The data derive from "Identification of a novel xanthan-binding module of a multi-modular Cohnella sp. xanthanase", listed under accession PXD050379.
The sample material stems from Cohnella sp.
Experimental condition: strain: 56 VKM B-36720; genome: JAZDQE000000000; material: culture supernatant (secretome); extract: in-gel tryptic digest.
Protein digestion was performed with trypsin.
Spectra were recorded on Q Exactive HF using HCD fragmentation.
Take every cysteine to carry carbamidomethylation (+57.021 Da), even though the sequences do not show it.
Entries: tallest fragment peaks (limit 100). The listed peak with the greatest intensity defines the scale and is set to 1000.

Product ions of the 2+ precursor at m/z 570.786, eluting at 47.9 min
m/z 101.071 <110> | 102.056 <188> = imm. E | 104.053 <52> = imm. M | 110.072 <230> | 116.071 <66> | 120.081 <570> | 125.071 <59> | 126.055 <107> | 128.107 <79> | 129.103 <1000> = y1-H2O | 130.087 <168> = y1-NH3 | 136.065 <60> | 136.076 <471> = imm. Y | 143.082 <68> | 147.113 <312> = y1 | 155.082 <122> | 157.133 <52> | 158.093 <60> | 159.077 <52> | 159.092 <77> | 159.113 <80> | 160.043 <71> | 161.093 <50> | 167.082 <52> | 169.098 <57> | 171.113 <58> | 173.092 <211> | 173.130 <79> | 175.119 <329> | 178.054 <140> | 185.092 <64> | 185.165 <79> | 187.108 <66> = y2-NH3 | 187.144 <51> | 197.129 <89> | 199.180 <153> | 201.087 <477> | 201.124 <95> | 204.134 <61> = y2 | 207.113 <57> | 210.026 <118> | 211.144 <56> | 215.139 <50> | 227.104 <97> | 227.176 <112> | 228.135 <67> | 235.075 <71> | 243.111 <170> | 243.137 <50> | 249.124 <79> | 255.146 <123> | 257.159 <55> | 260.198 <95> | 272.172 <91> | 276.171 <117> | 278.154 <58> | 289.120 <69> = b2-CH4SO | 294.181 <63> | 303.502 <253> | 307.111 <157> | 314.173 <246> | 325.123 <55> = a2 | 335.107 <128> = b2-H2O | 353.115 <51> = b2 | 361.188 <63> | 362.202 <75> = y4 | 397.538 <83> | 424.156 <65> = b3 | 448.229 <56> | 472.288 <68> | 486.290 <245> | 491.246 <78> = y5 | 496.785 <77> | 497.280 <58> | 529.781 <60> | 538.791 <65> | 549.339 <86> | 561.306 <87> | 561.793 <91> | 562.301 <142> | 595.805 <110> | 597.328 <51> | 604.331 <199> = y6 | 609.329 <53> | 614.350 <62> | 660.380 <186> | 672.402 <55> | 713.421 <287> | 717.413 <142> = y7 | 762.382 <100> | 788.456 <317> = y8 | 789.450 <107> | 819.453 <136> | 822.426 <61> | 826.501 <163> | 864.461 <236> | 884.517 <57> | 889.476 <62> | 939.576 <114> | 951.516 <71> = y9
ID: [+42.0106]-M[+15.9949]YAIIETGGK - 99%
Modified residues: acetylation on the N-terminus and oxidation on M1
Chemical formula: C50H81N11O17S
Calculated mass: 1139.5533 Da
Explained intensity: 28%
Cleavages seen: 8 of 9
Protein match: Large ribosomal subunit protein bL21 (rplU, A0ABT6TDL0)
Observed mass: 1139.557 Da
Order taken from the database: T7-G8